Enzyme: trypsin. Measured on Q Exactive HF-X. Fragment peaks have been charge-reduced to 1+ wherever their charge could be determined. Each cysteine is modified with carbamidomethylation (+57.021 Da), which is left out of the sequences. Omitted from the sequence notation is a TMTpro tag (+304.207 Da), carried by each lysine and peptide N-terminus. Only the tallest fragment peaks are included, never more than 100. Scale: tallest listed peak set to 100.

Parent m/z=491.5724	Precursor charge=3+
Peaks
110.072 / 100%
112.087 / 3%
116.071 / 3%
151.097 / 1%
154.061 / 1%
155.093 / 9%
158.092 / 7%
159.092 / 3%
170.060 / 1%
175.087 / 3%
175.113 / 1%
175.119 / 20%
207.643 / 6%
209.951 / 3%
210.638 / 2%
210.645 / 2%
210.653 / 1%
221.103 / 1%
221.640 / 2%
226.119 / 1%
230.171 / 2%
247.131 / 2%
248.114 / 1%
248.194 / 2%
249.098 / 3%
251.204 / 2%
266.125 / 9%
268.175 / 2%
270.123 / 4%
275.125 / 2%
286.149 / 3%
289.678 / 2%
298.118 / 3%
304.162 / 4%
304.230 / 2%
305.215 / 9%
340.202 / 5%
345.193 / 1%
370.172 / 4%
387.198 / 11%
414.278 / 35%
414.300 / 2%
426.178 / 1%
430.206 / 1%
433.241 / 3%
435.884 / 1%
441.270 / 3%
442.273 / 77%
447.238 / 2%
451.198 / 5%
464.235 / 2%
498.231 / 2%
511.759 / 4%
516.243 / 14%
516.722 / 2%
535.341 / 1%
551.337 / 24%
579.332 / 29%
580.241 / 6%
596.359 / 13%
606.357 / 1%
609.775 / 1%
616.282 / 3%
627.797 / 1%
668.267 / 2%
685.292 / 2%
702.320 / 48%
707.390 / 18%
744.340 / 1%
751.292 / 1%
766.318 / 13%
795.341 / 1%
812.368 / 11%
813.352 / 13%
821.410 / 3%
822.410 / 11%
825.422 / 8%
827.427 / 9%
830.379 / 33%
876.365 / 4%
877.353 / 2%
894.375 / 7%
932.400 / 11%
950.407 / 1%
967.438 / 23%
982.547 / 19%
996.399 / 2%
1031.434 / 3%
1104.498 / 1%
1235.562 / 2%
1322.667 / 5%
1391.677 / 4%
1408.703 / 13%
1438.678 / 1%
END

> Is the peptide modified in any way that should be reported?
Yes, specifically oxidation on M6.

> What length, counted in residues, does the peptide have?
8 amino acid residues.

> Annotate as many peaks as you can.
immonium H (110.072) | immonium R-NH3 (112.087) | y1-NH3 (158.092) | immonium W (159.092) | y1 (175.119) | b1++ (221.640) | internal HQ (266.125) | y2-H2O (286.149) | y2 (304.162) | intact tag (305.215) | b3-H2O++ (345.193) | y3-CH4SO (387.198) | a1 (414.278) | b1 (442.273) | b4++ (447.238) | y3 (451.198) | b5++ (511.759) | y4-CH4SO (516.243) | a2 (551.337) | b2 (579.332) | y4 (580.241) | y5-CH4SO (702.320) | b3 (707.390) | y5 (766.318) | y6-CH4SO (830.379) | y6-H2O (876.365) | y6-NH3 (877.353) | y6 (894.375) | y7-CH4SO (967.438) | y7 (1031.434)

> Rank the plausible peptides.
HHQWEM(ox)ER
Assignment confidence: near certain, 99%

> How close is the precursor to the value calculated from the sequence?
The m/z should be 491.5723 in theory, so the error is +0.2 ppm.